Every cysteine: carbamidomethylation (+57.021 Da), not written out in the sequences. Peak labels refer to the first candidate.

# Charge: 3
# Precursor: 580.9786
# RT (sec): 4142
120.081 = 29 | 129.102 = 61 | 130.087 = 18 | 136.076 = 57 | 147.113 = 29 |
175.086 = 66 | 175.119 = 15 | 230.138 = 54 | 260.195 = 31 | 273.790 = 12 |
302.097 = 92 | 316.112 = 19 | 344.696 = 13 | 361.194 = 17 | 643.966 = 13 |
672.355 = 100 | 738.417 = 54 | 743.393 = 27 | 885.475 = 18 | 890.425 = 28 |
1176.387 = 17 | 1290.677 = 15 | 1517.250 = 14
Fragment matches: 147.11 y1 +K; 672.36 y6; 743.39 y7 +A; 890.43 y8 +M[+15.9949]; 738.42 b7; 129.10 y1-18; 130.09 y1-17; 120.08 b2-18^2; 361.19 b7-17^2
Matches:
- KQPDLVGIM[+15.9949]APGIEEK (0.90)
Chemical formula: C76H129N19O25S; Calculated mass: 1739.9128 Da; Bond coverage: 5 of 15; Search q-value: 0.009; Neutral mass: 1739.914 Da

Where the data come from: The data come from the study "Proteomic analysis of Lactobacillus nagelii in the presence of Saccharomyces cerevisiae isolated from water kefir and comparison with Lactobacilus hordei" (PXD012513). The sample: organism: Liquorilactobacillus hordei; strain: TMW 1.1822; material: whole culture cells; treatment: none (single culture); time: 10 hour; medium: water kefir medium. Proteolysis was carried out with trypsin. Mass spectrometer Q Exactive HF, fragmentation HCD.